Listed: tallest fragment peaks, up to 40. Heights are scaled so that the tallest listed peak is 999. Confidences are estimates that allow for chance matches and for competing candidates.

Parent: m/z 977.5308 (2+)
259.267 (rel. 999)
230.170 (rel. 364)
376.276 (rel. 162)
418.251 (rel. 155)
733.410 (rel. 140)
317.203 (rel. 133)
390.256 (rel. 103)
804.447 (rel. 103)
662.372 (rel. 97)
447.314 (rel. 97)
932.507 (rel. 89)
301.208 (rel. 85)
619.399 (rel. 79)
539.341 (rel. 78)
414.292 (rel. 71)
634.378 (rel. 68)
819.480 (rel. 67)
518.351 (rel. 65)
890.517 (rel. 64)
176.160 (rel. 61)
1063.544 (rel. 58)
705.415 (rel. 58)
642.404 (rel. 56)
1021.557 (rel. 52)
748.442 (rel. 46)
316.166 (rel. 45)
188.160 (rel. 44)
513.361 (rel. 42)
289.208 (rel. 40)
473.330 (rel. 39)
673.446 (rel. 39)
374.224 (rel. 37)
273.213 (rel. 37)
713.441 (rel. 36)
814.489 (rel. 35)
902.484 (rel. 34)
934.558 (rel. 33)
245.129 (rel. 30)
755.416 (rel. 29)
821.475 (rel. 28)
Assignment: [TMT6plex]-AIVEATTHFTDYK[TMT6plex], probability 0.90
Mods: a TMT 6/10/11-plex tag on the N-terminus and a TMT 6/10/11-plex tag on K13 | Formula: C84[13C]8H142N18[15N]2O26 | Calculated mass: 1953.0613 Da | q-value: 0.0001 | Source protein: Pyridoxal 5'-phosphate synthase subunit PdxS (pdxS, P37527)
Fragment ions:
| m/z | ion |
|---|---|
| 376.28 | y1 |
| 539.34 | y2 |
| 755.42 | y4 |
| 902.48 | y5 |
| 301.21 | b1 |
| 414.29 | b2 |
| 513.36 | b3 |
| 642.40 | b4 |
| 713.44 | b5 |
| 814.49 | b6 |
| 273.21 | a1 |
| 230.17 | cleaved tag |

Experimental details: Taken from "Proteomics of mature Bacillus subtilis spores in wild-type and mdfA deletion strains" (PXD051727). Species of origin: Bacillus subtilis PY79. Digestion of the proteins employed trypsin. Data acquired on Orbitrap Fusion.